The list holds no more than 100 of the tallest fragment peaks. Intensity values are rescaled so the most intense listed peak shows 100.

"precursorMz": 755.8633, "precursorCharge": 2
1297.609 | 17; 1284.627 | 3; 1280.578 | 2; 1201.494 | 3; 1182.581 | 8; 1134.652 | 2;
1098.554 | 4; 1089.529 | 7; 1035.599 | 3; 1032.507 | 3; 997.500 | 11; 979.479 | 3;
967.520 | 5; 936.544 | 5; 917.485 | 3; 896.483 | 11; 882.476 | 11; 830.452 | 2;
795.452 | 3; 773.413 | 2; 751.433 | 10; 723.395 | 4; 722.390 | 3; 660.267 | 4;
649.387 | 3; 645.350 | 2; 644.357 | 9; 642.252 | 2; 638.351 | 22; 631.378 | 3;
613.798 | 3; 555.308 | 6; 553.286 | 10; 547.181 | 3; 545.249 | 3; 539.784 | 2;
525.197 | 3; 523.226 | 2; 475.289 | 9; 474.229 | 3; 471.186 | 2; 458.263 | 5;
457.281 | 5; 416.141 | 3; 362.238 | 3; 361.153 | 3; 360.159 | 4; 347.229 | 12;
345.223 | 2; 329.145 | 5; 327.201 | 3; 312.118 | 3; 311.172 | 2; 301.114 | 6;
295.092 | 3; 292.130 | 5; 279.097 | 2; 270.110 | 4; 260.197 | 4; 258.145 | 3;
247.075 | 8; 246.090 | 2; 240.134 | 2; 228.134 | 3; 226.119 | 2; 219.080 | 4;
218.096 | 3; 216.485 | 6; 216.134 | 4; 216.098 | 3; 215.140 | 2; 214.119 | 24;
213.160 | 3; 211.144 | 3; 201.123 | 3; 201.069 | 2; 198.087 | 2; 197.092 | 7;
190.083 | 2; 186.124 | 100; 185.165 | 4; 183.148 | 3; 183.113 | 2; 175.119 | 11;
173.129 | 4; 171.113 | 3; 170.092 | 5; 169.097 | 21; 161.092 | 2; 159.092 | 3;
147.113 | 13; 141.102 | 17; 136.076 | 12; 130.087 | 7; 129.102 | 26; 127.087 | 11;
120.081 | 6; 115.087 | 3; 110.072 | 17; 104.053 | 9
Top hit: NVDGQDMLYQSIK
Estimated probability: 99%
Runners-up: nothing close
Modified residues: none
Calculated mass: 1509.7133 Da
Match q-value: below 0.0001
Source protein: AP complex subunit beta (EmuJ_000240100, A0A087W1W6)
Taxon: Echinococcus multilocularis
Neutral mass: 1509.712 Da
Stretches of unproven order: N1-V2, G4-Q5
Peak assignments:
y1: 147.113
y2: 260.197
y3: 347.229
y4: 475.289
y5: 638.351
y6: 751.433
y7: 882.476
y8: 997.500
y10: 1182.581
y11: 1297.609
b2: 214.119
b3: 329.145
y1-H2O: 129.102
y1-NH3: 130.087
y4-H2O: 457.281
y4-NH3: 458.263
y11-NH3: 1280.578
b2-NH3: 197.092
b3-NH3: 312.118
a2: 186.124
internal SI-CO: 173.129
internal SI-H2O: 183.113
internal QS-H2O: 198.087
internal SI: 201.123
internal QS: 216.098
internal DM-CO: 219.080
internal DM: 247.075
internal YQ: 292.130
internal DGQ: 301.114
internal DML: 360.159
internal DGQD: 416.141
internal DMLY: 523.226
M immonium: 104.053
Y immonium: 136.076

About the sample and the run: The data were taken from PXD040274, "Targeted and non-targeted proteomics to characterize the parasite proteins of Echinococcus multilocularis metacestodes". Sample origin: Echinococcus multilocularis. The peptides come from proteins digested with trypsin. Peptides were fragmented with HCD.